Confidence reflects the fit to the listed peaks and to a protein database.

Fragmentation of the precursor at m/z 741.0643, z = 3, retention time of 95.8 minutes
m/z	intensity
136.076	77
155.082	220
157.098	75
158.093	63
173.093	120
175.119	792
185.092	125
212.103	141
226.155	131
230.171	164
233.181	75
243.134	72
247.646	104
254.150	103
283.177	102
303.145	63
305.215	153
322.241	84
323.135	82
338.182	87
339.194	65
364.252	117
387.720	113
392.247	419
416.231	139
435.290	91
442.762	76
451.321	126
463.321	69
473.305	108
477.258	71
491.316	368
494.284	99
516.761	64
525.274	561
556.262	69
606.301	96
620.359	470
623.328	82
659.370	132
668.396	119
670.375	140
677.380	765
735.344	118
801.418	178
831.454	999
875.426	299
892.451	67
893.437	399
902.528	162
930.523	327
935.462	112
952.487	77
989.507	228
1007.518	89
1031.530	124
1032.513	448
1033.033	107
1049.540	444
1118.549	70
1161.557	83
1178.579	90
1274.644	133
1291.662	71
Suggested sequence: [TMTpro]-SVEGPGVLEPSLEEYRR - 0.99
Modified residues: a TMTpro tag on the N-terminus
Elemental formula: C91[13C]7H158N24[15N]2O32
Precursor error: -0.0 ppm
Share of listed intensity explained: 74%
Bonds covered: 12 of 16
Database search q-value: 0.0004
Protein's organism: Rattus norvegicus
Measured neutral mass: 2220.171 Da
Peak identities: 831.454 [b6], 175.119 [y1], 677.380 [b4], 525.274 [y8++], 620.359 [b3], 1032.513 [y8-NH3], 1049.540 [y8], 392.247 [b1], 491.316 [b2], 930.523 [b7], 155.082 [int(GP)], 801.418 [y14++], 902.528 [a7], 305.215 [intact tag], 212.103 [int(GPG)], 1274.644 [y10-NH3], 659.370 [b4-H2O], 185.092 [int(PS)], 1031.530 [y8-H2O], 735.344 [y5-NH3], 364.252 [a1], 935.462 [y7-NH3], 473.305 [b2-H2O], 247.646 [y3++], 254.150 [int(PGV)], 494.284 [y3], 606.301 [y4-NH3], 1178.579 [y9], 1161.557 [y9-NH3], 623.328 [y4], 952.487 [y7], 136.076 [imm. Y], 157.098 [int(GV)], 243.134 [int(LE)], 1291.662 [y10], 477.258 [y3-NH3], 463.321 [a2], 556.262 [int(PSLEE)], 516.761 [y8-NH3++], 158.093 [y1-NH3]

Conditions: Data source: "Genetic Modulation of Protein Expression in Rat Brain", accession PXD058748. The biological material was derived from Rattus norvegicus. Experimental condition: material: whole brain. Enzymatic digestion was performed using trypsin. These are HCD spectra acquired on Orbitrap Fusion.